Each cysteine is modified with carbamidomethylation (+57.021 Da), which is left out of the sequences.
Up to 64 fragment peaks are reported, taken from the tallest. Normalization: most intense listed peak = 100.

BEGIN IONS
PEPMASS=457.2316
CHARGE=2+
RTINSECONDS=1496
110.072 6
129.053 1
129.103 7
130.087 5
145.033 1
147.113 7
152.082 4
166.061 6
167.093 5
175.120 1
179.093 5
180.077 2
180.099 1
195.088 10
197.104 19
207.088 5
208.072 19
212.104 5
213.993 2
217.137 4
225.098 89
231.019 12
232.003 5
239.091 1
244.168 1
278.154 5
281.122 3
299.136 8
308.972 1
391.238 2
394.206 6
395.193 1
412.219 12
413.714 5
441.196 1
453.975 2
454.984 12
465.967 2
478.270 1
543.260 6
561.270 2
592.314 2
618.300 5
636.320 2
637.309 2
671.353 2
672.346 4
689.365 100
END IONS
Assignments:
ion	m/z
y1 +K	147.113
y2 +M	278.154
y3 +L	391.238
y4 +S	478.270
y5 +N	592.314
y6 +P	689.365
y7^2+ +H	413.714
b2 +SH	225.098
y1-H2O	129.103
y1-NH3	130.087
y6-H2O	671.353
b2-H2O	207.088
b6-H2O	618.300
a2	197.104
internal PN	212.104
internal PNS	299.136
internal PNSL	412.219
internal PNSLM	543.260
imm. H	110.072
ID: SHPNSLMK
Confidence: 99%
Modified residues: none
Molecular formula: C38H64N12O12S
Calculated mass: 912.4487 Da
Error: -0.1 ppm
Backbone bonds with an ion: 7 of 7
Protein match: Serine/threonine-protein kinase PLK1 (PLK1, P53350)
Protein positions: 467-474
Precursor neutral mass: 912.449 Da
Order taken from the database: none

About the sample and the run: The specimen is from Homo sapiens. Frag. method: HCD.